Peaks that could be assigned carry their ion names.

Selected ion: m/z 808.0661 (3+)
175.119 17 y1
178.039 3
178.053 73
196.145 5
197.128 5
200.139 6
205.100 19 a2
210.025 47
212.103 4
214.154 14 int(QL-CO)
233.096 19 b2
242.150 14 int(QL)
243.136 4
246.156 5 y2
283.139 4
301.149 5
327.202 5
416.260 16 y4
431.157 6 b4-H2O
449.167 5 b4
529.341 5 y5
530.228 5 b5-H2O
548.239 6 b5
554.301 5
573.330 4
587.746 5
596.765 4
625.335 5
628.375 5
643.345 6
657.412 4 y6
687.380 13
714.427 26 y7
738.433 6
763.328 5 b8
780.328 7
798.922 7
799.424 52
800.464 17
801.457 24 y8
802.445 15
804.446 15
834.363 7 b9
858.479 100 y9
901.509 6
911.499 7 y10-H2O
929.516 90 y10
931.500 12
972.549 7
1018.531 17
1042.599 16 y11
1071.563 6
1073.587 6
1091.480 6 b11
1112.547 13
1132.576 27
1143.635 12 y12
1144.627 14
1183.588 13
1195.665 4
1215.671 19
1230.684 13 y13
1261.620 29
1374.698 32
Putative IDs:
* TMSEVSGAAEQTSTLAGSGQLGLAR - 0.99
Molecular formula: C98H168N30O39S
Mass error: -1.7 ppm
Backbone bonds with an ion: 18 of 24
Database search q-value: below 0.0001
Species: Pseudomonas aeruginosa
Measured neutral mass: 2421.176 Da

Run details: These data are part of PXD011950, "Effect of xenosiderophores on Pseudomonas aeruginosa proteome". Sampled organism(s): Pseudomonas aeruginosa PAO1. The sample: strain: PAO1; material: cell lysate; medium: iron-starvation medium. Peptides were produced with trypsin as the protease. The spectra were recorded on Q Exactive.